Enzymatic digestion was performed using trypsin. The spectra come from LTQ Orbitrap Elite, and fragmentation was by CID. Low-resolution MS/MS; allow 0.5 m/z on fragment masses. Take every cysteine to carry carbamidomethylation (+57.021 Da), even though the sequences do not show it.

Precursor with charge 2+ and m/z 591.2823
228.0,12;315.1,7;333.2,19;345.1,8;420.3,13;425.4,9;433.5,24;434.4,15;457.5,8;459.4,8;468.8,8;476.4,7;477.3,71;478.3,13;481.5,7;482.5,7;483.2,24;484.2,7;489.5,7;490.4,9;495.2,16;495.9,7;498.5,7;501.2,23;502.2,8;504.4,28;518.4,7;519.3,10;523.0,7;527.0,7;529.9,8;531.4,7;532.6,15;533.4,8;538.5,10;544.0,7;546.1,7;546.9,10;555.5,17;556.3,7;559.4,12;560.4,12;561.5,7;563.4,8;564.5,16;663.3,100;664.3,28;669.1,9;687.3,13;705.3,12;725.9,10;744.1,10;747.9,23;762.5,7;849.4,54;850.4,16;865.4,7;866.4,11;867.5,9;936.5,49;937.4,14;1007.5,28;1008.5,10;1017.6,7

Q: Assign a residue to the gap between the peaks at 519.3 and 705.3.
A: The spacing of 186.0 matches tryptophan (W), whose residue mass is 186.1.

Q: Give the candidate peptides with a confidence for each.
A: SSASWWGSSVK, probability 99%

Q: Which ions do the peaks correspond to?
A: 663.3 y6, 477.3 y5, 849.4 y7 or b8, 936.5 y8, 664.3 y6+i, 1007.5 y9, 504.4 y9^2, 501.2 b5-18, 333.2 b4 or y3, 937.4 y8+i, 420.3 y4, 687.3 b6-18, 478.3 y5+i, 228.0 b3-18, 705.3 b6, 519.3 b5, 1008.5 y9+i, 425.4 y7^2, 468.8 y8^2, 315.1 b4-18, 1017.6 b10-18

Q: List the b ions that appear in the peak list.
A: b5 and b6.

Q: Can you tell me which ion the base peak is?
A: It is y6 at m/z 663.3: the last 6 residues (WGSSVK), charge 1+.

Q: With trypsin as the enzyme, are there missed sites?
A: There are none.

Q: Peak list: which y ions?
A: y4, y5, y6, y7, y8 and y9.